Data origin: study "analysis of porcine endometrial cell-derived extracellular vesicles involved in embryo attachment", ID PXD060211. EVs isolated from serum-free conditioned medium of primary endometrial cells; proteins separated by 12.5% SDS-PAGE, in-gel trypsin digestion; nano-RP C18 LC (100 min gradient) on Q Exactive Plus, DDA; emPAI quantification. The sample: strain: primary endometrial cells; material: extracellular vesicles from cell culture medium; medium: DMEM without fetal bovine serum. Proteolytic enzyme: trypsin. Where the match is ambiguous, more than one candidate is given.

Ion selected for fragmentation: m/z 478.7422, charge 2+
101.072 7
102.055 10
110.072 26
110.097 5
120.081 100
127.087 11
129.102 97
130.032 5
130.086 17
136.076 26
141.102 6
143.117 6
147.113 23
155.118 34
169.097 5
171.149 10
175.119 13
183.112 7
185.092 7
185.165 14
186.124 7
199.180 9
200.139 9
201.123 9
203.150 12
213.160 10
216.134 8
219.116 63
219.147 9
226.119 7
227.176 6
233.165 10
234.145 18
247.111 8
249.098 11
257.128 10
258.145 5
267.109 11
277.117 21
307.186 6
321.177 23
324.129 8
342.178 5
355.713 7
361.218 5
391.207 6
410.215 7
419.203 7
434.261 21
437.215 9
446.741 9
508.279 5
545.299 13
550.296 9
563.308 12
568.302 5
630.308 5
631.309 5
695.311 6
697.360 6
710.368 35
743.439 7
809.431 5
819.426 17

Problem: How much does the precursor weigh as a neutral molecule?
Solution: Neutral mass = 2 × (m/z − 1.00728) = 955.470 Da.

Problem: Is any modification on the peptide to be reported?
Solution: Yes, modified as follows: oxidation on M1.

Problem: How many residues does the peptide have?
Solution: It contains 8 residues.

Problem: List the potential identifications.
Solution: M[Oxidation]VFELSSK
Probability correct: 99%

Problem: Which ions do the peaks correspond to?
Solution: 147.113 (y(1) +K), 234.145 (y(2) +S), 321.177 (y(3) +S), 434.261 (y(4) +L), 563.308 (y(5) +E), 710.368 (y(6) +F), 247.111 (b(2) +M[Oxidation]V), 129.102 (y(1)-H2O), 130.086 (y(1)-NH3), 216.134 (y(2)-H2O), 183.112 (b(2)-CH4SO), 219.116 (a(2)), 446.741 (prec-CH4SO^2), 102.055 (imm E), 120.081 (imm F)

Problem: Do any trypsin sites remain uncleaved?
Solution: None present.

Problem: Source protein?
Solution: Glutathione S-transferase omega-1 (GSTO1, Q9N1F5), residues 115 to 122 (shared; other genes: 9).

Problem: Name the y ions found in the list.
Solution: y1, y2, y3, y4, y5 and y6.